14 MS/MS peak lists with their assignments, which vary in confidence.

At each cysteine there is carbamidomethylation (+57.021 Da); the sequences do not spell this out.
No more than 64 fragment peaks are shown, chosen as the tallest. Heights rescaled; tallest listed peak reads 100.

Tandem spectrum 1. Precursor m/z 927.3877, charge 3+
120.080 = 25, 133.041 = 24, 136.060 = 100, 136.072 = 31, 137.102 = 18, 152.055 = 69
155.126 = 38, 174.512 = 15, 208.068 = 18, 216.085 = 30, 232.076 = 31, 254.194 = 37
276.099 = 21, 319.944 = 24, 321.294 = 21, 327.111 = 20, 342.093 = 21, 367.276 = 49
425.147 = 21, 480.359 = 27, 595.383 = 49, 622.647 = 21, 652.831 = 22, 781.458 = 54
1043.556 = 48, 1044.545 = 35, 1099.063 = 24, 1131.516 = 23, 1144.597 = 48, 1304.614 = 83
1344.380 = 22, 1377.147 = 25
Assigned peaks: no assignments
Shortlist: no peptide assigned

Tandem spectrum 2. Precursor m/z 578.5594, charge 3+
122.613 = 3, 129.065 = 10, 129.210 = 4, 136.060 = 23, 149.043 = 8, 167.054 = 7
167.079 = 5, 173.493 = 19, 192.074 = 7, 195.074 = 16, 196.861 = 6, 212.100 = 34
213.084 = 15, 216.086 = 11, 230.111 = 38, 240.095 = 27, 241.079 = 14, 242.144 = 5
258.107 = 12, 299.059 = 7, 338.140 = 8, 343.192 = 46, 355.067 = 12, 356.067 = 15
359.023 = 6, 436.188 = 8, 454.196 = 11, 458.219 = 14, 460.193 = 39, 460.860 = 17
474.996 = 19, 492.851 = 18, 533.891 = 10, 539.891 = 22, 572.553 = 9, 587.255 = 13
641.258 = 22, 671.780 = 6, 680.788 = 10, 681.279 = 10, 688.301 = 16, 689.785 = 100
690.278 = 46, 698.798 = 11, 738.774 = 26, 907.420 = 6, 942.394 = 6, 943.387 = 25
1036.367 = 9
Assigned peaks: 242.144 -> y2 +GR(+10.01) | 343.192 -> y3 +T | 458.219 -> y4 +D | 587.255 -> y5 +E | 688.301 -> y6 +T | 738.774 -> y14^2 | 492.851 -> y14^3 | 258.107 -> b2 +QE | 943.387 -> y9-H3PO4 | 641.258 -> y13-H3PO4^2 | 689.785 -> y14-H3PO4^2 | 240.095 -> b2-H2O | 241.079 -> b2-NH3 | 338.140 -> b3-NH3 | 230.111 -> a2 | 572.553 -> precursor-H2O^3 | 212.100 -> PGG internal | 436.188 -> PGGSH internal | 690.278 -> y14-H3PO4^2 13C
Shortlist:
1. QEPGGSHGS(+79.97)ETEDTGR(+10.01) [0.80]
2. QEPGGS(+79.97)HGSETEDTGR(+10.01) [0.15]
Too few site-determining ions to place the modification firmly.

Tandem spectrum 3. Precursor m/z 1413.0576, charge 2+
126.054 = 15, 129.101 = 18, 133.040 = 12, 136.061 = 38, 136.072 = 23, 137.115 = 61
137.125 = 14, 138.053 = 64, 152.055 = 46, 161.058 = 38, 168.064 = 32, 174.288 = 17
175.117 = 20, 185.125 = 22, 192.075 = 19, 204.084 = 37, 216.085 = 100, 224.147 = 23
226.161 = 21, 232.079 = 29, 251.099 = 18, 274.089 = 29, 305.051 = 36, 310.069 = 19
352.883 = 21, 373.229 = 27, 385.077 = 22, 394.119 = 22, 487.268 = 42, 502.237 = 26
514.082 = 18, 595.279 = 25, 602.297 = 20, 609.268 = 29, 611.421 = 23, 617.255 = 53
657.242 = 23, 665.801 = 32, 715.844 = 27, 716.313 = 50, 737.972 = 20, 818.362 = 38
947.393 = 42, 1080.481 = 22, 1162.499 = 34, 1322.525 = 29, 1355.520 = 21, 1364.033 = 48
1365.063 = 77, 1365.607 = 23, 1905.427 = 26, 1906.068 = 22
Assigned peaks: 226.161 -> y2 +AK(+8.01) | 373.229 -> y3 +F | 487.268 -> y4 +N | 602.297 -> y5 +D | 818.362 -> y7 +SE | 947.393 -> y8 +E | 1162.499 -> y10 +SQ | 1322.525 -> y11 +C | 224.147 -> b2 +SK(+8.01) | 502.237 -> b4 +DY | 617.255 -> b5 +D | 716.313 -> b6 +V | 137.115 -> y1-H2O | 1364.033 -> precursor-H3PO4^2 | 394.119 -> DYD internal | 133.040 -> immonium C(cam) | 136.072 -> immonium Y
Shortlist:
1. SK(+8.01)DYDVYS(+79.97)DNDICSQESEDNFAK(+8.01) [0.95]

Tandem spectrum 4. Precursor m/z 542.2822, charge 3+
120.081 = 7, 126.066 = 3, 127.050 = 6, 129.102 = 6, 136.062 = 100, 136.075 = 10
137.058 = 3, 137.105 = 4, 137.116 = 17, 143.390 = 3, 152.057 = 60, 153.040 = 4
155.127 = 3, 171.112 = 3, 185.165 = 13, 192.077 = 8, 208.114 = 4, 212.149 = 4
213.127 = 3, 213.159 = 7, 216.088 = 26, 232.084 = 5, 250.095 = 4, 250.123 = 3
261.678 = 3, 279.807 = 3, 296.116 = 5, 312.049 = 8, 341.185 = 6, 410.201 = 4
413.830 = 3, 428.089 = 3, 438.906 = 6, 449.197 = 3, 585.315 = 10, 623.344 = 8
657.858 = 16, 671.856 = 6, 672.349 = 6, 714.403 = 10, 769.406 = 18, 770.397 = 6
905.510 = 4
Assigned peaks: 155.127 -> y1 +K(+8.01) | 212.149 -> y2 +G | 341.185 -> y3 +E | 585.315 -> y5 +PF | 672.349 -> y6 +S | 769.406 -> y7 +P | 905.510 -> y8 +K(+8.01) | 623.344 -> y12^2 | 213.159 -> b2 +VL | 137.116 -> y1-H2O | 657.858 -> y13-H3PO4^2 | 714.403 -> y14-H3PO4^2 | 185.165 -> a2 | 120.081 -> immonium F | 770.397 -> y7 13C
Shortlist:
1. VLS(+79.97)PTAAK(+8.01)PSPFEGK(+8.01) [0.98]

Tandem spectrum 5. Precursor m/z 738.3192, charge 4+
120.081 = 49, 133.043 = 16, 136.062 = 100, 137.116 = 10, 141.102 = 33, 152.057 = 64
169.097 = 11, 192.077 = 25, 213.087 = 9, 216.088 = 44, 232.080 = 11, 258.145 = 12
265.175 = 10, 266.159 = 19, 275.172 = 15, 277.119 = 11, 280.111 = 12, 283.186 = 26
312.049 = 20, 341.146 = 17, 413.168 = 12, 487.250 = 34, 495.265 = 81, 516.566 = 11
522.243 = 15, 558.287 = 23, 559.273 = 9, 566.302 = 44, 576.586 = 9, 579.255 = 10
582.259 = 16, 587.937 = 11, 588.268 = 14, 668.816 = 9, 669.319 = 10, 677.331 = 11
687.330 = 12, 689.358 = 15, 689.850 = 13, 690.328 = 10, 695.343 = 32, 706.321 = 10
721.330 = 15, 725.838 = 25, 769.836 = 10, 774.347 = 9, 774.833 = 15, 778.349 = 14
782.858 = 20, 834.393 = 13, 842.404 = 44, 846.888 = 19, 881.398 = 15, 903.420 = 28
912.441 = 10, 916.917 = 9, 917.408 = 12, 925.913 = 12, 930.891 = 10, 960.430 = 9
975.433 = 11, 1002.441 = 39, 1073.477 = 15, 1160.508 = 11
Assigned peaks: 283.186 -> y2 +QK(+8.01) | 495.265 -> y4 +PD | 566.302 -> y5 +A | 695.343 -> y6 +E | 842.404 -> y7 +F | 1002.441 -> y8 +C | 1073.477 -> y9 +A | 1160.508 -> y10 +S | 774.833 -> b13^2 | 137.116 -> y1-H2O | 265.175 -> y2-H2O | 266.159 -> y2-NH3 | 677.331 -> y6-H2O | 169.097 -> b2-H3PO4 | 413.168 -> b4-H3PO4 | 912.441 -> b8-H3PO4 | 668.816 -> b12-H3PO4^2 | 725.838 -> b13-H3PO4^2 | 782.858 -> b14-H3PO4^2 | 846.888 -> b15-H3PO4^2 | 930.891 -> b16-NH3^2 | 925.913 -> b17-H3PO4^2 | 341.146 -> PDQ internal | 120.081 -> immonium F | 133.043 -> immonium C(cam) | 669.319 -> b12-H3PO4^2 13C
Shortlist:
1. S(+79.97)VEDVR(+10.01)PHHTDANNQSACFEAPDQK(+8.01) [0.95]

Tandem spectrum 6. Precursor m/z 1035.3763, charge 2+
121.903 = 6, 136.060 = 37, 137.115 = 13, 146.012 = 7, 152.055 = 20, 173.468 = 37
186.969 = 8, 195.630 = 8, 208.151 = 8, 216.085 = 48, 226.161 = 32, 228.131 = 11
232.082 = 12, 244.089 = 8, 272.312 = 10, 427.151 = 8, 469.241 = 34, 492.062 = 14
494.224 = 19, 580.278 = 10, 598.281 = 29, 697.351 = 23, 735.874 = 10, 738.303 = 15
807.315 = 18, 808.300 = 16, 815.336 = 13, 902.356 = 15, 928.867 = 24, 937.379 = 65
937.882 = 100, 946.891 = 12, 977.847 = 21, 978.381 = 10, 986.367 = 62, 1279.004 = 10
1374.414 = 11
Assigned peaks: 226.161 -> y2 +AK(+8.01) | 469.241 -> y4 +NE | 598.281 -> y5 +E | 697.351 -> y6 +V | 228.131 -> b2 +VQ | 494.224 -> b4 +EH | 738.303 -> b6 +ED | 137.115 -> y1-H2O | 208.151 -> y2-H2O | 580.278 -> y5-H2O | 808.300 -> y14-H3PO4^2 | 807.315 -> b7-H3PO4 | 986.367 -> precursor-H3PO4^2
Shortlist:
1. VQEHEDS(+79.97)GDS(+79.97)EVENEAK(+8.01) [0.99]

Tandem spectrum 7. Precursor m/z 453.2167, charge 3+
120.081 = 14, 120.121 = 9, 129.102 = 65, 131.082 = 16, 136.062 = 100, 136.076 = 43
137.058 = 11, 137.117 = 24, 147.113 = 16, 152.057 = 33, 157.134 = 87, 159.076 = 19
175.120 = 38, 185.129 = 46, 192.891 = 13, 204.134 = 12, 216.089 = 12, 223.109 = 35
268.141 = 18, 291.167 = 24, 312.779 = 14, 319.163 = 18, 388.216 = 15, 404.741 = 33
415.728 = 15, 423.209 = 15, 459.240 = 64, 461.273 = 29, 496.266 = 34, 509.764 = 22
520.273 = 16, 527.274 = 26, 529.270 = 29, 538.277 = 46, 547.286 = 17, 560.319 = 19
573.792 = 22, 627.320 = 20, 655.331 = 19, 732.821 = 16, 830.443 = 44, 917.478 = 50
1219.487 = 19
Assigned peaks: 147.113 -> y1 +K | 204.134 -> y2 +G | 291.167 -> y3 +S | 461.273 -> y5 +GL | 185.129 -> b2 +LA | 129.102 -> y1-H2O | 830.443 -> y9-H3PO4 | 917.478 -> y10-H3PO4 | 459.240 -> y10-H3PO4^2 | 509.764 -> y11-H3PO4^2 | 538.277 -> y12-H3PO4^2 | 573.792 -> y13-H3PO4^2 | 157.134 -> a2
Shortlist:
1. LAGTSGS(+79.97)DKGLSGK [0.95]

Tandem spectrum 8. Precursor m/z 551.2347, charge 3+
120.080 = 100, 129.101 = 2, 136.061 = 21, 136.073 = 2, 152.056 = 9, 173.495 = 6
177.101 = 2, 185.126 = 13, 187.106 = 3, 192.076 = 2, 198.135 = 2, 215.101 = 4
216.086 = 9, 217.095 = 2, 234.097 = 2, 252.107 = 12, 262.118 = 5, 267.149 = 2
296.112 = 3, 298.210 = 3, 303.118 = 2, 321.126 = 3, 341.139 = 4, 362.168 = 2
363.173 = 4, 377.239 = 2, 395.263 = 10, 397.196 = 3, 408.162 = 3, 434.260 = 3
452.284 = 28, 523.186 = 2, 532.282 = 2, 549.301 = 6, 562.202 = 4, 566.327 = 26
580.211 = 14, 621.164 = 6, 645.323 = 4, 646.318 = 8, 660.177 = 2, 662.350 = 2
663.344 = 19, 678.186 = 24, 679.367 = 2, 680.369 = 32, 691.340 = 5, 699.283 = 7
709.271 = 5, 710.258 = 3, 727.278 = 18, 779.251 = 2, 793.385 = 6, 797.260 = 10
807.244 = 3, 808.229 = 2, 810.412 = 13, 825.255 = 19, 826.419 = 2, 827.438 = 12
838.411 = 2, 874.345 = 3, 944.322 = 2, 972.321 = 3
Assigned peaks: 185.126 -> y1 +R(+10.01) | 298.210 -> y2 +L | 395.263 -> y3 +P | 198.135 -> y3^2 | 452.284 -> y4 +G | 566.327 -> y5 +N | 680.369 -> y6 +N | 827.438 -> y7 +F | 252.107 -> b2 +HN | 621.164 -> b5 +S(+79.97)SD | 678.186 -> b6 +G | 825.255 -> b7 +F | 972.321 -> b8 +F | 549.301 -> y5-NH3 | 663.344 -> y6-NH3 | 810.412 -> y7-NH3 | 234.097 -> b2-H2O | 321.126 -> b3-H3PO4 | 408.162 -> b4-H3PO4 | 523.186 -> b5-H3PO4 | 580.211 -> b6-H3PO4 | 660.177 -> b6-H2O | 727.278 -> b7-H3PO4 | 807.244 -> b7-H2O | 808.229 -> b7-NH3 | 874.345 -> b8-H3PO4 | 797.260 -> a7 | 944.322 -> a8 | 262.118 -> FN internal | 120.080 -> immonium F
Shortlist:
1. HNS(+79.97)SDGFFNNGPLR(+10.01) [0.65]
2. HNSS(+79.97)DGFFNNGPLR(+10.01) [0.30]
Too few site-determining ions to place the modification firmly.

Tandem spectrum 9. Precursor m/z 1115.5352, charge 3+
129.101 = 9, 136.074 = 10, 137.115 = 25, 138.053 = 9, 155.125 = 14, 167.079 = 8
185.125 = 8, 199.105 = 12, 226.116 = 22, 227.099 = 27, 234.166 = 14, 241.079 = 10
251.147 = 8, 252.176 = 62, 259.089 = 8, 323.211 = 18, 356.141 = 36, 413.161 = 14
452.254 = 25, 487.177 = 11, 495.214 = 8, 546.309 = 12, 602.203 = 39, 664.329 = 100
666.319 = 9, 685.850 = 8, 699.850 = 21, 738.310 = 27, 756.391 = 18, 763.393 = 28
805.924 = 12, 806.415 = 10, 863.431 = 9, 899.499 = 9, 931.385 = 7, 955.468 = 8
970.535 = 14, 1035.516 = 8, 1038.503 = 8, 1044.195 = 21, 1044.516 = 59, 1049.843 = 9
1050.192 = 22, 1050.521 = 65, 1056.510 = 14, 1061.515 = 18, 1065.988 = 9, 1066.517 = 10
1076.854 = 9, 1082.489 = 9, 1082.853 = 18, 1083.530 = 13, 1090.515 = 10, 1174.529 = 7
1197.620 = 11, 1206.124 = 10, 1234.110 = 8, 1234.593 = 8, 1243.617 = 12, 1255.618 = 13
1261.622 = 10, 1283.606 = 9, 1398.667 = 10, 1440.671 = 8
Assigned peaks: 155.125 -> y1 +K(+8.01) | 252.176 -> y2 +P | 323.211 -> y3 +A | 452.254 -> y4 +E | 664.329 -> y6 +PD | 763.393 -> y7 +V | 899.499 -> y8 +K(+8.01) | 970.535 -> y9 +A | 227.099 -> b2 +PE | 356.141 -> b3 +E | 487.177 -> b4 +M | 602.203 -> b5 +D | 738.310 -> b6 +K(+8.01) | 1061.515 -> b9 +PLI | 1261.622 -> b11 +SL | 699.850 -> b12^2 +H | 756.391 -> b13^2 +L | 805.924 -> b14^2 +V | 863.431 -> b15^2 +D | 137.115 -> y1-H2O | 234.166 -> y2-H2O | 1243.617 -> b11-H2O | 955.468 -> b17-H3PO4^2 | 1082.489 -> b19-H3PO4^2 | 1174.529 -> b21-H3PO4^2 | 199.105 -> a2 | 1082.853 -> precursor-H3PO4^3 | 185.125 -> LA internal | 241.079 -> EE-H2O internal | 251.147 -> LH internal | 259.089 -> EE internal | 413.161 -> PDEA internal | 806.415 -> b14^2 13C
Shortlist:
1. PEEMDK(+8.01)PLISLHLVDS(+79.97)DSS(+79.97)LAK(+8.01)VPDEAPK(+8.01) [0.45]
2. PEEMDK(+8.01)PLISLHLVDS(+79.97)DS(+79.97)SLAK(+8.01)VPDEAPK(+8.01) [0.40]
3. PEEMDK(+8.01)PLISLHLVDSDS(+79.97)S(+79.97)LAK(+8.01)VPDEAPK(+8.01) [0.15]
Too few site-determining ions to place the modification firmly.

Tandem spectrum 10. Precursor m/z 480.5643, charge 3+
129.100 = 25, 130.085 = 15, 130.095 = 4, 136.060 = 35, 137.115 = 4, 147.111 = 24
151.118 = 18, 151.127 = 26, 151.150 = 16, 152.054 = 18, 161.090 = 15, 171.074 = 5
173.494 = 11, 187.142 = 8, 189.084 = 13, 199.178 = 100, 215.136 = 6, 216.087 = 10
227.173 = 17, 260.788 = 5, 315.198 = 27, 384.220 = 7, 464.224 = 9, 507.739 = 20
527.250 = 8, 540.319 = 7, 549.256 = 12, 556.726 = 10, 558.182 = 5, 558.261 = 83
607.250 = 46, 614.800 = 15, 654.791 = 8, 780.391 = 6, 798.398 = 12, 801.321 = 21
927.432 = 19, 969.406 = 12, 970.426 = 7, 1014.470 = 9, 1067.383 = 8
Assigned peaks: 147.111 -> y1 +K | 315.198 -> y3 +PA | 556.726 -> y9^2 | 607.250 -> y10^2 +T | 227.173 -> b2 +LI | 129.100 -> y1-H2O | 130.085 -> y1-NH3 | 384.220 -> y4-H3PO4 | 540.319 -> y5-H3PO4 | 798.398 -> y7-H3PO4 | 927.432 -> y8-H3PO4 | 464.224 -> y8-H3PO4^2 | 1014.470 -> y9-H3PO4 | 507.739 -> y9-H3PO4^2 | 558.261 -> y10-H3PO4^2 | 614.800 -> y11-H3PO4^2 | 654.791 -> y11-H2O^2 | 199.178 -> a2 | 161.090 -> TS-CO internal | 171.074 -> TS-H2O internal | 187.142 -> IT-CO internal | 189.084 -> TS internal | 215.136 -> IT internal
Shortlist:
1. LITSEEERS(+79.97)PAK [0.99]

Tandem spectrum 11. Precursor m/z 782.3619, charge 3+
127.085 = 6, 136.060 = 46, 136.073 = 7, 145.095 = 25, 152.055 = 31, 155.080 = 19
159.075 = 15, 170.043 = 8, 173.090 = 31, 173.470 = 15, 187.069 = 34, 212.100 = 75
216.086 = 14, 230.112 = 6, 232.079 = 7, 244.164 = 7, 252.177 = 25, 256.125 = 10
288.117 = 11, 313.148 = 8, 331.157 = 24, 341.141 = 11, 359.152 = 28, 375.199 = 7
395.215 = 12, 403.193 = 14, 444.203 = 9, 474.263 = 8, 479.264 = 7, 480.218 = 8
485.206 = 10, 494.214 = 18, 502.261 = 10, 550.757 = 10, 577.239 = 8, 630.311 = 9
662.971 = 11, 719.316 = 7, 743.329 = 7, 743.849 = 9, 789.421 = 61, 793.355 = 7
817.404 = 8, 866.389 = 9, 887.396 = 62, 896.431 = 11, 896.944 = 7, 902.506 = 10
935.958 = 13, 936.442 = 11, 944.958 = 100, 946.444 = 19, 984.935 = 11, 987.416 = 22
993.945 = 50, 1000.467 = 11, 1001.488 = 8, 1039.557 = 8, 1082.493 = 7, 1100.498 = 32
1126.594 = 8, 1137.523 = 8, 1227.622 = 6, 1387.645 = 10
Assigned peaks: 252.177 -> y2 +PK(+8.01) | 577.239 -> y5 +SAS(+79.97) | 719.316 -> y7 +AA | 887.396 -> y9 +PA | 444.203 -> y9^2 | 1000.467 -> y10 +L | 1137.523 -> y11 +H | 743.329 -> y14^2 +CTS | 866.389 -> y16^2 +FV | 993.945 -> y19^2 +PGT | 173.090 -> b2 +AT | 230.112 -> b3 +G | 359.152 -> b4 +E | 479.264 -> y5-H3PO4 | 789.421 -> y9-H3PO4 | 395.215 -> y9-H3PO4^2 | 902.506 -> y10-H3PO4 | 1039.557 -> y11-H3PO4 | 1126.594 -> y12-H3PO4 | 1227.622 -> y13-H3PO4 | 1387.645 -> y14-H3PO4 | 817.404 -> y16-H3PO4^2 | 896.431 -> y18-H3PO4^2 | 936.442 -> y18-H2O^2 | 944.958 -> y19-H3PO4^2 | 984.935 -> y19-H2O^2 | 155.080 -> b2-H2O | 212.100 -> b3-H2O | 341.141 -> b4-H2O | 145.095 -> a2 | 331.157 -> a4 | 159.075 -> TG internal | 187.069 -> GE internal | 256.125 -> PGT internal | 288.117 -> TGE internal | 403.193 -> PGTF internal | 502.261 -> PGTFV internal | 896.944 -> y18-H3PO4^2 13C
Shortlist:
1. ATGEPGTFVCTSHLPAAASAS(+79.97)PK(+8.01) [0.75]
2. ATGEPGTFVCTSHLPAAAS(+79.97)ASPK(+8.01) [0.20]
Too few site-determining ions to place the modification firmly.

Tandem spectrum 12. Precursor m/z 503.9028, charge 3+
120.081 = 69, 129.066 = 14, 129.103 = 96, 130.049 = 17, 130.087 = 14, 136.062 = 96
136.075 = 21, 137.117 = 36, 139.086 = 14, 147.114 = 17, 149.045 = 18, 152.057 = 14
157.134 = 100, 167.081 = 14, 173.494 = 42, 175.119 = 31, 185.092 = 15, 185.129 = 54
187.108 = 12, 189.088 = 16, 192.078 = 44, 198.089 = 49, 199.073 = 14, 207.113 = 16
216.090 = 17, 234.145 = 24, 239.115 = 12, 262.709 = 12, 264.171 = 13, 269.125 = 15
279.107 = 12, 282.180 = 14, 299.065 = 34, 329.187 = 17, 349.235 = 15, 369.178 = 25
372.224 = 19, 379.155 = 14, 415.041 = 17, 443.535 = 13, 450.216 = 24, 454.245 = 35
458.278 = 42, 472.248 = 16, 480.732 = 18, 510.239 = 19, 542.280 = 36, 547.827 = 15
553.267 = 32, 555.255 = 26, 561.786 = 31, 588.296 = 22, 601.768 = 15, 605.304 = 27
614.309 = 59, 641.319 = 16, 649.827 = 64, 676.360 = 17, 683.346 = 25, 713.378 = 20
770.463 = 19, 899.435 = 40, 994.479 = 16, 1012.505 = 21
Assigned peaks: 234.145 -> y2 +KS | 185.129 -> b2 +LA | 329.187 -> b4 +GS | 555.255 -> y5-H3PO4 | 683.346 -> y6-H3PO4 | 899.435 -> y8-H3PO4 | 450.216 -> y8-H3PO4^2 | 1012.505 -> y9-H3PO4 | 542.280 -> y10-H3PO4^2 | 614.309 -> y12-H3PO4^2 | 649.827 -> y13-H3PO4^2 | 157.134 -> a2
Shortlist:
1. LAGSALTDKHS(+79.97)DKS [0.95]

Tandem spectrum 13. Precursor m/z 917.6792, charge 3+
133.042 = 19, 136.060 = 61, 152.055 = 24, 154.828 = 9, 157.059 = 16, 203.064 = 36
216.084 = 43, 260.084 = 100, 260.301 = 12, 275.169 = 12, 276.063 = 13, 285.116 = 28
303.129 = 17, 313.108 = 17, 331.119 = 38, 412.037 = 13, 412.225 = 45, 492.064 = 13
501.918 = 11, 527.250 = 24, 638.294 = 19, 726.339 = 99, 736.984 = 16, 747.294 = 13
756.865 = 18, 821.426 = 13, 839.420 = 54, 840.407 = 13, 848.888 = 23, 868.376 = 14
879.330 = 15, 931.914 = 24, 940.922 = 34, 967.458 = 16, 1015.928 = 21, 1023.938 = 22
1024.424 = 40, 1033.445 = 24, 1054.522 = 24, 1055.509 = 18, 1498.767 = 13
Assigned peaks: 275.169 -> y2 +QK | 412.225 -> y3 +H | 527.250 -> y4 +D | 726.339 -> y6 +AQ | 839.420 -> y7 +I | 1054.522 -> y9 +SQ | 756.865 -> y13^2 | 203.064 -> b2 +SD | 260.084 -> b3 +G | 331.119 -> b4 +A | 821.426 -> y7-H2O | 848.888 -> y15-H3PO4^2 | 940.922 -> y17-H3PO4^2 | 1024.424 -> y18-H3PO4^2 | 313.108 -> b4-H2O | 303.129 -> a4 | 276.063 -> CD internal | 133.042 -> immonium C(cam) | 1055.509 -> y9 13C
Shortlist:
1. SDGACDS(+79.97)PSS(+79.97)DKENSSQIAQDHQK [0.60]
2. SDGACDS(+79.97)PSSDKENS(+79.97)SQIAQDHQK [0.20]
3. SDGACDS(+79.97)PS(+79.97)SDKENSSQIAQDHQK [0.15]
Too few site-determining ions to place the modification firmly.

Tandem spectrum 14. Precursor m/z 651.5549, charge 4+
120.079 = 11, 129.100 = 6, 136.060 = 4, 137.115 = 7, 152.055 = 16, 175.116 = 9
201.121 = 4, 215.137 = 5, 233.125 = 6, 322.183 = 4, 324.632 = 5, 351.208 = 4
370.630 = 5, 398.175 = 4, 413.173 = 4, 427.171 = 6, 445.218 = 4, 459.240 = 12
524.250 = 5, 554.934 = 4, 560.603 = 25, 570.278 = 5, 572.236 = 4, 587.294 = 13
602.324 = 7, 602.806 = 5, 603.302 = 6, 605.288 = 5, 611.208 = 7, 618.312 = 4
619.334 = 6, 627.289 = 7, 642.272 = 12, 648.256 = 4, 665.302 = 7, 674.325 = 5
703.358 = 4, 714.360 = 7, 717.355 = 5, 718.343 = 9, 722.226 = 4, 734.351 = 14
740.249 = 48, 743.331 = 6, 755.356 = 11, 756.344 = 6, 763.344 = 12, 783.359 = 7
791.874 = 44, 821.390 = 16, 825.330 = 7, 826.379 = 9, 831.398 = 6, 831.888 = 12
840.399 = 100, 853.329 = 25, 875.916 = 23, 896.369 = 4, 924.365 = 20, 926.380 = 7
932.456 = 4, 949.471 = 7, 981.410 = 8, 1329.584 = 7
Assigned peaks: 175.116 -> y1 +R | 322.183 -> y2 +F | 459.240 -> y3 +H | 587.294 -> y4 +Q | 734.351 -> y5 +F | 821.390 -> y6 +S | 981.410 -> y7 +C | 1329.584 -> y11 | 665.302 -> y11^2 | 791.874 -> y13^2 +PR | 840.399 -> y14^2 +P | 560.603 -> y14^3 | 875.916 -> y15^2 +A | 932.456 -> y16^2 +L | 611.208 -> b5 | 740.249 -> b6 +E | 370.630 -> b6^2 | 853.329 -> b7 +L | 427.171 -> b7^2 | 924.365 -> b8 +A | 763.344 -> b14^2 | 570.278 -> y4-NH3 | 783.359 -> y13-NH3^2 | 831.398 -> y14-H2O^2 | 831.888 -> y14-NH3^2 | 642.272 -> b6-H3PO4 | 722.226 -> b6-H2O | 755.356 -> b7-H3PO4 | 826.379 -> b8-H3PO4 | 714.360 -> b14-H3PO4^2 | 825.330 -> a7 | 896.369 -> a8 | 351.208 -> PPR internal | 602.324 -> PPRPPG internal | 120.079 -> immonium F
Shortlist:
1. ARS(+79.97)SEELAPPRPPGPCSFQHFR [0.50]
2. ARSS(+79.97)EELAPPRPPGPCSFQHFR [0.45]
Too few site-determining ions to place the modification firmly.

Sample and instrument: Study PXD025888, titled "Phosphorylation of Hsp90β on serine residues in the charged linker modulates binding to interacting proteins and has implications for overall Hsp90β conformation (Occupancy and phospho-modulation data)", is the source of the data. The sample was taken from Homo sapiens. The data come from Orbitrap Fusion.